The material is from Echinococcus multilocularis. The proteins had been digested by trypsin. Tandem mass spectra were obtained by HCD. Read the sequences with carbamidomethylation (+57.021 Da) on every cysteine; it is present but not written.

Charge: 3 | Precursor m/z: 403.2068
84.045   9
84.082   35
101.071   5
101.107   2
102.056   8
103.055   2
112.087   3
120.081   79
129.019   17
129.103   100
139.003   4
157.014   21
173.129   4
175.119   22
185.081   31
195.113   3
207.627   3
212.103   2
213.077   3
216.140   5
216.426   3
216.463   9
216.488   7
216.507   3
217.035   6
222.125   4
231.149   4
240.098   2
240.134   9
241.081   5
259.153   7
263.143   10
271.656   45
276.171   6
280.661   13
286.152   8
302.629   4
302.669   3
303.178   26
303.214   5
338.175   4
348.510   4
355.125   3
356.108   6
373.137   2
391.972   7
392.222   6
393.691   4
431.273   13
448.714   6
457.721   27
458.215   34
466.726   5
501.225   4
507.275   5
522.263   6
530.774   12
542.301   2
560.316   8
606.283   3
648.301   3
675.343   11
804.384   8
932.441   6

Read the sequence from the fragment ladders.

Precursor neutral mass is 1206.599 Da (m/z 403.2068, charge state 3+).

y ions read from the C-terminal end; the starting point is water plus a proton (19.018):
y1 175.119: +156.101 = R
y2 303.178: +128.059 = Q
y3 431.273: +128.095 = K
y4 560.316: +129.043 = E
y5 675.343: +115.027 = D
y6 804.384: +129.041 = E
y7 932.441: +128.057 = Q
Spacing between the final y ion and MH+: 275.16 = possibly F + K

Series: b; read from: N-terminus; start: a proton (1.007):
b2 276.171: +275.164 = possibly F + K
b ion 648.301: +372.130 = an unread stretch

That gives [275.164]QEDEKQR; these steps do not settle the rest.

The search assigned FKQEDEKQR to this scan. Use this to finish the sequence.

- FK: calculated 275.163, observed 275.164
Its calculated mass is 1206.599 Da, and the precursor gives 1206.599.

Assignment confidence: 0.99
Peak labels:
84.045 → imm. E-H2O
84.082 → imm. K-NH3
101.071 → imm. Q
101.107 → imm. K
102.056 → imm. E
112.087 → imm. R-NH3
120.081 → imm. F
175.119 → y1
207.627 → y3-NH3++
216.140 → y3++
271.656 → y4-H2O++
276.171 → b2
280.661 → y4++
286.152 → y2-NH3
303.178 → y2
338.175 → y5++
355.125 → internal QED-H2O
373.137 → internal QED
393.691 → y6-H2O++
431.273 → y3
457.721 → y7-H2O++
458.215 → y7-NH3++
466.726 → y7++
522.263 → y8-NH3++
530.774 → y8++
542.301 → y4-H2O
560.316 → y4
648.301 → b5
675.343 → y5
804.384 → y6
932.441 → y7